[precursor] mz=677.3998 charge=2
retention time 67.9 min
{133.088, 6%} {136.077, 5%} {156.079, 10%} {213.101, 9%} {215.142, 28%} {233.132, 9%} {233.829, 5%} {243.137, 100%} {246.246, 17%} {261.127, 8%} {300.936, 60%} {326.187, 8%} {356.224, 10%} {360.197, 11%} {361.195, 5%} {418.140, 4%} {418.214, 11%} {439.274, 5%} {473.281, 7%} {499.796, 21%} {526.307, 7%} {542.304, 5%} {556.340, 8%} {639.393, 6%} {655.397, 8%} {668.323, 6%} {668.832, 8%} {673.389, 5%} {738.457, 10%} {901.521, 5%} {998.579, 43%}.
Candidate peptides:
- IEIPYVLSILGH (prob. 99%)
Mods: none | Chemical formula: C65H104N14O17 | Mass error: +10.8 ppm | Explained intensity: 69% | Bond coverage: 10 of 11 | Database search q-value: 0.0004 | Measured neutral mass: 1352.785 Da | Cleavage: one end was not made by the enzyme
Annotated peaks:
136.077,Imm-Y
156.079,y1
213.101,y2
215.142,a2
233.132,int(PY-CO)
243.137,b2
261.127,int(PY)
326.187,y3
356.224,b3
360.197,int(PYV)
439.274,y4
473.281,int(IPYV)
499.796,y9²⁺
526.307,y5
556.340,y10²⁺
639.393,y6
738.457,y7
901.521,y8
998.579,y9

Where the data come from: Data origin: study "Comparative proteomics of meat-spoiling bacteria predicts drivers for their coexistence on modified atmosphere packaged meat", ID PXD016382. Sample conditions: material: bacterial cells; medium: meat simulation medium; time: exponential growth phase. The digest was prepared with trypsin. Instrument: Q Exactive HF-X; fragmentation: HCD.